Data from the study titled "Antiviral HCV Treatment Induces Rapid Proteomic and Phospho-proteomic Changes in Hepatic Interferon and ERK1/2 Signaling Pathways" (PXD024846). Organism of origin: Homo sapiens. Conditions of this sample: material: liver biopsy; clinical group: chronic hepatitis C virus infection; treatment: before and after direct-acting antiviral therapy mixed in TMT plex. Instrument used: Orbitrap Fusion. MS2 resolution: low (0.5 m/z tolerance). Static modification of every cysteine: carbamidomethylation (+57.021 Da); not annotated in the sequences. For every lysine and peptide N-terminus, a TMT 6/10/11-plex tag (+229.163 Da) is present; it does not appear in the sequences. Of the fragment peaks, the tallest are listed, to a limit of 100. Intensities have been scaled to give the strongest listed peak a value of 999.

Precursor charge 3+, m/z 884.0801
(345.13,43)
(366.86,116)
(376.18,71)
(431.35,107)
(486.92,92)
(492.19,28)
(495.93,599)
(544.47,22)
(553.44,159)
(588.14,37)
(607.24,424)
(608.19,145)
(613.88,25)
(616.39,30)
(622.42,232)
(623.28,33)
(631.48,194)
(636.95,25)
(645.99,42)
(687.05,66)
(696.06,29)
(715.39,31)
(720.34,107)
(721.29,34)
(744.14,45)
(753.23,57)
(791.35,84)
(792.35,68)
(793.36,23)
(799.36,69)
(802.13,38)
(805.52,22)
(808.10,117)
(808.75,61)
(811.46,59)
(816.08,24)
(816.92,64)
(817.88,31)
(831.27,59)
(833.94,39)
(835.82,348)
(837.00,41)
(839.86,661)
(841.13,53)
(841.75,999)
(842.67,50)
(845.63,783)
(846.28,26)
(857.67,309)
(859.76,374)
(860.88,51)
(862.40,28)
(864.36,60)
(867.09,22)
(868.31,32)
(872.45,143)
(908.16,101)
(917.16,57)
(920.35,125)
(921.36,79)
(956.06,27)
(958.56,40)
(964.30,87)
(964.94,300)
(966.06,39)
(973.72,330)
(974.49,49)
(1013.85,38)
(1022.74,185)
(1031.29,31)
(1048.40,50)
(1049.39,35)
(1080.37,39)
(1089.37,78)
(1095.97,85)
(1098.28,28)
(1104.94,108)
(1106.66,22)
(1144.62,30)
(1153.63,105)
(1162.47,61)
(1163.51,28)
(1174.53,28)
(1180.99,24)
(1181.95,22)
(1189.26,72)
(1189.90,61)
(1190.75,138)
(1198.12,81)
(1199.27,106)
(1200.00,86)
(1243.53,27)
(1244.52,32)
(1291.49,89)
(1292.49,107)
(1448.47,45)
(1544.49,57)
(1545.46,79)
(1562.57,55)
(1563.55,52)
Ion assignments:
m/z 376.18: y1
m/z 366.86: y4++
m/z 431.35: y5++
m/z 495.93: y6++
m/z 553.44: y7++
m/z 1022.74: y15++
m/z 1153.63: y17++
m/z 345.13: b1
m/z 492.19: b2
m/z 607.24: b3
m/z 720.34: b4
m/z 791.35: b5
m/z 920.35: b6
m/z 1048.40: b7
m/z 1162.47: b8
m/z 1291.49: b9
m/z 1545.46: b11
m/z 1174.53: y8-H3PO4
m/z 631.48: y9-H3PO4++
m/z 696.06: y10-H3PO4++
m/z 816.92: y12-H3PO4++
m/z 973.72: y15-H3PO4++
m/z 1104.94: y17-H3PO4++
m/z 1562.57: b12-H3PO4
m/z 846.28: b13-H3PO4++
m/z 608.19: b3 isotope
m/z 721.29: b4 isotope
m/z 921.36: b6 isotope
m/z 1049.39: b7 isotope
m/z 1163.51: b8 isotope
m/z 1563.55: b12-H3PO4 isotope
Suggested sequence: DFDIAEQNESS[Phospho]DEESLRK
Conf.: favoured
Next best: DFDIAEQNES[Phospho]SDEESLRK - outside chance
Protein's organism: Homo sapiens
Precursor neutral mass: 2649.218 Da